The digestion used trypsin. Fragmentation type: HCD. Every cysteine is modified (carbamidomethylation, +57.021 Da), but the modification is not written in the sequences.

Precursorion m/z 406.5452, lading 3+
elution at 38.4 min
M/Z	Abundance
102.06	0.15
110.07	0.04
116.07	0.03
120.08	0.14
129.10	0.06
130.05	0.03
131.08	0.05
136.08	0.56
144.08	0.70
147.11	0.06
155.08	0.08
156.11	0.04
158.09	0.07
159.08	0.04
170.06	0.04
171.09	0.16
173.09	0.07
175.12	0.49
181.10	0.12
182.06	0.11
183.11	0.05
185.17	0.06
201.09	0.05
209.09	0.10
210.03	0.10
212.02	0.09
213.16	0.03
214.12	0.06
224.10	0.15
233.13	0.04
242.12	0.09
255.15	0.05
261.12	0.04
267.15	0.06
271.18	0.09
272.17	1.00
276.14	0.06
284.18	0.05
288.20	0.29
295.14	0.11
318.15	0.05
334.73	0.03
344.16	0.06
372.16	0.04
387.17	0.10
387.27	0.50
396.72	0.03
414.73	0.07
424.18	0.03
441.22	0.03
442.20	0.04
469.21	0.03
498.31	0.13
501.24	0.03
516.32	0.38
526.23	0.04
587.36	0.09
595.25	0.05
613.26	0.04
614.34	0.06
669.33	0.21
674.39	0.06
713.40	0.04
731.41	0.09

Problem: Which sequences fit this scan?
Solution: EPYPGSAEVIR, very high

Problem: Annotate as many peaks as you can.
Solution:
m/z 175.12: y1
m/z 288.20: y2
m/z 387.27: y3
m/z 516.32: y4
m/z 587.36: y5
m/z 674.39: y6
m/z 731.41: y7
m/z 414.73: y8++
m/z 158.09: y1-NH3
m/z 271.18: y2-NH3
m/z 498.31: y4-H2O
m/z 713.40: y7-H2O
m/z 209.09: b2-H2O
m/z 372.16: b3-H2O
m/z 469.21: b4-H2O
m/z 526.23: b5-H2O
m/z 613.26: b6-H2O
m/z 102.06: a1
m/z 131.08: SA-CO internal
m/z 155.08: PG internal
m/z 159.08: SA internal
m/z 173.09: AE-CO internal
m/z 185.17: VI-CO internal
m/z 201.09: AE internal
m/z 213.16: VI internal
m/z 224.10: PGS-H2O internal
m/z 233.13: PY-CO internal
m/z 242.12: PGS internal
m/z 261.12: PY internal
m/z 318.15: YPG internal
m/z 442.20: PGSAE internal
m/z 136.08: imm Y

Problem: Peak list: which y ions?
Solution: y1, y2, y3, y4, y5, y6, y7 and y8.

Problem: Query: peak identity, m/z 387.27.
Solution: At m/z 387.27: y3, corresponding to the last 3 residues (VIR), charge 1+.